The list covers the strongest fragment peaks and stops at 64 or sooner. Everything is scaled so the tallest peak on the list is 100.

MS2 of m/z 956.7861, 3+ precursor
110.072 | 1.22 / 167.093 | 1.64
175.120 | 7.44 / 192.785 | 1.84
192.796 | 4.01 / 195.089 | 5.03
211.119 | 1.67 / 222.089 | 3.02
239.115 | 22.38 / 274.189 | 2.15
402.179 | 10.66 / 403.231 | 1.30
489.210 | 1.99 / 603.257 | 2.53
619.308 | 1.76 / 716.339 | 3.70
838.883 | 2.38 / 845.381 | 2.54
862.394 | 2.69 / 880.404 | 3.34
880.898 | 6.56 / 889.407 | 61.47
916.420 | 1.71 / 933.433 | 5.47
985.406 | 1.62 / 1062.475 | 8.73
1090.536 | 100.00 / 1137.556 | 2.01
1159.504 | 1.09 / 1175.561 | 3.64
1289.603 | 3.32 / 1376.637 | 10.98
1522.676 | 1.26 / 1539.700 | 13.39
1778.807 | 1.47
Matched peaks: {"889.407": "y15^2", "239.115": "internal TH", "1539.700": "y13", "1376.637": "y12", "402.179": "internal THY", "1062.475": "y9", "175.120": "y1", "880.898": "y15-NH3^2", "933.433": "y8", "1175.561": "y10", "880.404": "y15-H2O^2", "1289.603": "y11", "862.394": "y7", "838.883": "y14^2", "274.189": "y2", "489.210": "internal THYS", "619.308": "y5", "211.119": "internal TH-CO", "403.231": "y3", "1522.676": "y13-NH3", "110.072": "Imm-H"}
Putative peptide: (+43.01)-YNPEPPPPRTHYSNIEANESEEVR
Match probability: 99%
Formula: C123H182N36O44; Calculated monoisotopic mass: 2867.3111 Da; Error: +8.9 ppm; Cleavages seen: 13 of 23; Source protein: Calpain small subunit 1 (CAPNS1, P04632); Position in protein: 76-99; Residues whose order the peaks leave open: Y1-R9, N18-E19, S20-E21

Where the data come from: Biological source: Homo sapiens. Experimental condition: material: saliva; clinical group: healthy. Precursors were fragmented using HCD.